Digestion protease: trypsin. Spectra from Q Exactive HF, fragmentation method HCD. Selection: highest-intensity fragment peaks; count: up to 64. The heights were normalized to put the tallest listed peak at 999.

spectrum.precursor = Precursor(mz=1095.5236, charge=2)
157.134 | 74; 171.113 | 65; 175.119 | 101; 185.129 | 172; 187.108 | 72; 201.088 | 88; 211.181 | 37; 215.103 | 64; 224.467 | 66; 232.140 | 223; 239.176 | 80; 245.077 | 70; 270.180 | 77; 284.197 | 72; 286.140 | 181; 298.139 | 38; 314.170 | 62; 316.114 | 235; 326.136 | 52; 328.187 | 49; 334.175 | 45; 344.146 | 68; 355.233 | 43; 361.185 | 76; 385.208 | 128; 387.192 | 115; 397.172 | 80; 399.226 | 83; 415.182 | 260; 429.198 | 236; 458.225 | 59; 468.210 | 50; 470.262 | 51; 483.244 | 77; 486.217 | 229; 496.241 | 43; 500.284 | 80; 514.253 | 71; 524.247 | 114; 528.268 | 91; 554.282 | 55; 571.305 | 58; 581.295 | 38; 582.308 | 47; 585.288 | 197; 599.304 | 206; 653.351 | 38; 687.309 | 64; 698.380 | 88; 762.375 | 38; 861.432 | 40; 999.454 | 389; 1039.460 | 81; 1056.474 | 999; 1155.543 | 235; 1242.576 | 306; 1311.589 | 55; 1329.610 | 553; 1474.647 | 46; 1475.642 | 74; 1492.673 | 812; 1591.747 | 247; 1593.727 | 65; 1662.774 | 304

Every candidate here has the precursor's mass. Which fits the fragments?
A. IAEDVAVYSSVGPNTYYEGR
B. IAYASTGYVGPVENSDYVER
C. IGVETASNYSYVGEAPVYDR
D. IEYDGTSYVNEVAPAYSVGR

A fits best. Matching b and y ions: 20 for A, 2 for B, 5 for C and 3 for D.

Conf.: firm, 99%
Fragment annotation:
157.134: a2+
171.113: int VA
175.119: y1+
185.129: b2+
187.108: int SV
201.088: int AE
215.103: int DV
232.140: y2+
245.077: int ED
270.180: int VAV
286.140: int DVA
314.170: b3+
316.114: int AED
326.136: int EDV-H2O
334.175: int AVY
344.146: int EDV
361.185: y3+
385.208: int DVAV
415.182: int AEDV
429.198: b4+
524.247: y4+
528.268: b5+
571.305: a6+
581.295: b6-H2O+
599.304: b6+
687.309: y5+
698.380: b7+
861.432: b8+
999.454: y8+
1056.474: y9+
1155.543: y10+
1242.576: y11+
1311.589: y12-H2O+
1329.610: y12+
1474.647: y13-H2O+
1475.642: y13-NH3+
1492.673: y13+
1591.747: y14+
1662.774: y15+